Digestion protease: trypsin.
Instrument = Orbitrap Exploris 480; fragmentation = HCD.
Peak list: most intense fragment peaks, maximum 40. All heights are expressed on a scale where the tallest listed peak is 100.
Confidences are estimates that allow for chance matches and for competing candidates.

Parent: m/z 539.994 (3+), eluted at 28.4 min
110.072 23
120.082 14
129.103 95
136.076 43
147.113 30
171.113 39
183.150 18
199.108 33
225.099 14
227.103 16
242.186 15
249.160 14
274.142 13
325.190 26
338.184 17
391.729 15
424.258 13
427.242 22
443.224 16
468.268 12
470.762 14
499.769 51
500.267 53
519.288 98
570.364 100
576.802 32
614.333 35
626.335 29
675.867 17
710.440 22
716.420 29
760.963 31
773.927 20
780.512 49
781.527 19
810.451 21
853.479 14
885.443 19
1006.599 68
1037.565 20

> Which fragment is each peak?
{"147.113": "y1", "570.364": "y5", "780.512": "y7", "1006.599": "y9", "710.440": "y13 2+", "760.963": "y14 2+", "199.108": "b2", "468.268": "b9 2+", "129.103": "y1-H2O", "171.113": "a2", "274.142": "int(TAT)", "325.190": "int(PLN)", "424.258": "int(PLNV)"}

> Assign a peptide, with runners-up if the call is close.
PTATLKPEPIPLNVK
How sure: 99%

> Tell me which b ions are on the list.
b2 and b9.